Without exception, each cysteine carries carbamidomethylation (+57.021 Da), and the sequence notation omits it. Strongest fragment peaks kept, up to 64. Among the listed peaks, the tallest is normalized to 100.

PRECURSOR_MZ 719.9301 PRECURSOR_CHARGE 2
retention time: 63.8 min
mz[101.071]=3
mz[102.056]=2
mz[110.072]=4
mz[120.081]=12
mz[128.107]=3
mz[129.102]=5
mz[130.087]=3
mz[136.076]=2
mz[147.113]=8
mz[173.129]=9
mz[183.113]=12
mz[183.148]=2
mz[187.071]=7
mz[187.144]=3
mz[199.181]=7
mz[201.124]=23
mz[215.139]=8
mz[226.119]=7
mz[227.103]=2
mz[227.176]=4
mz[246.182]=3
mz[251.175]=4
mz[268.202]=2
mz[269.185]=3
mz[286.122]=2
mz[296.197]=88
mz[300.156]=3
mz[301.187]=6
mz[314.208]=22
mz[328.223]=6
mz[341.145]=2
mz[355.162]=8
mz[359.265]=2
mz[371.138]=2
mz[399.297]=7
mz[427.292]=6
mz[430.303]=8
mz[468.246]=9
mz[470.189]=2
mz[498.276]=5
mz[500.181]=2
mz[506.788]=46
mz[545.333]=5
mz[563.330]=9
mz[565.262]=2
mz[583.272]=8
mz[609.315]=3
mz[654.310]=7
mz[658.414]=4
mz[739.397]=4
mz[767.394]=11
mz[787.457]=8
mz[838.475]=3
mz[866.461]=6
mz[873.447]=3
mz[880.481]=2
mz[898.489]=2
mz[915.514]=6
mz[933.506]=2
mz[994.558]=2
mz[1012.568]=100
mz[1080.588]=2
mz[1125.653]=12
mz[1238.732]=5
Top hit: VTILPQEIDALVK
Confidence: 99%
Explained intensity: 85% | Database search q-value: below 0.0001 | From protein: Chaperone SurA (surA, Q7N8V5) | Taxon: Photorhabdus laumondii | Measured neutral mass: 1437.846 Da | Residues the ladder does not order: V1-T2
Ions assigned:
101.071  Imm-Q
102.056  Imm-E
129.102  y1-H2O
130.087  y1-NH3
147.113  y1
173.129  a2
183.113  b2-H2O
187.071  int(DA)
187.144  int(TI-CO)
199.181  int(IL-CO)
201.124  b2
215.139  int(TI)
226.119  int(PQ)
227.176  int(IL)
246.182  y2
296.197  b3-H2O
300.156  int(IDA)
314.208  b3
328.223  int(TIL)
355.162  int(PQE)
359.265  y3
399.297  a4
427.292  b4
430.303  y4
468.246  int(LPQE)
498.276  y9-NH3++
506.788  y9++
545.333  y5
563.330  y10++
583.272  int(PQEID)
654.310  int(PQEIDA)
658.414  y6
787.457  y7
898.489  y8-NH3
915.514  y8
994.558  y9-H2O
1012.568  y9
1080.588  b10
1125.653  y10
1238.732  y11

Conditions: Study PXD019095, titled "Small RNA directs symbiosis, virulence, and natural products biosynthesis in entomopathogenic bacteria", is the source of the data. Source organism: Photorhabdus laumondii. Enzymatic digestion was performed using trypsin. Data acquired on Q Exactive.